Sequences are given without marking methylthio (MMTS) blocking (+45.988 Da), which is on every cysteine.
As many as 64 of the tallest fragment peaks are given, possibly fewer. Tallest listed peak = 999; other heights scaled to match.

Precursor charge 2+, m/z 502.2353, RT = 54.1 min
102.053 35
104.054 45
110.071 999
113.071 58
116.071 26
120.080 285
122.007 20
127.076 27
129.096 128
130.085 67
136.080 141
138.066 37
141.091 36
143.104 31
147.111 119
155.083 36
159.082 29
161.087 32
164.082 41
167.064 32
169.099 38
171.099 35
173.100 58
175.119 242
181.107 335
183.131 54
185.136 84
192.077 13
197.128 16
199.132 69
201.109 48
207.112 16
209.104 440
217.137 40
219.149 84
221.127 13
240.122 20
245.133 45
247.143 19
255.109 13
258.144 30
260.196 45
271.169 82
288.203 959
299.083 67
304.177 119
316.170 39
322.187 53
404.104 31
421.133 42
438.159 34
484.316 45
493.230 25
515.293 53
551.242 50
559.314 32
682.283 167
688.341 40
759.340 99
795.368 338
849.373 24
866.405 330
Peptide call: HAIMICNR
Reliability: 99%
Calculated monoisotopic mass: 1002.4561 Da
Mass error: -0.1 ppm
Intensity explained: 51%
Backbone bonds with an ion: 6 of 7
Residues whose order the peaks leave open: C6-N7
Assigned peaks:
mz,ion
175.12,y1
438.16,y3
551.24,y4
682.28,y5
795.37,y6
866.41,y7
209.10,b2
322.19,b3
421.13,y3-17
849.37,y7-17
304.18,b3-18
181.11,a2
493.23,precursor-18^2
217.14,IM-28 internal
245.13,IM internal
316.17,AIM internal
104.05,immonium M
110.07,immonium H

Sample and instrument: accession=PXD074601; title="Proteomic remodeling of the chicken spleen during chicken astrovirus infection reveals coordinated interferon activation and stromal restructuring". The biological source of the sample is Gallus gallus. Spleen homogenized in SDS buffer, FASP digestion with trypsin/LysC after TCEP reduction and MMTS alkylation; nanoAcquity UPLC RP-18 160 min gradient, Q Exactive, data-dependent top-12 MS/MS, label-free quantification. Sample conditions: strain: specific-pathogen-free White Leghorn; material: spleen; time: 4 days post-infection. Proteins were subjected to digestion with trypsin. Source instrument: Q Exactive.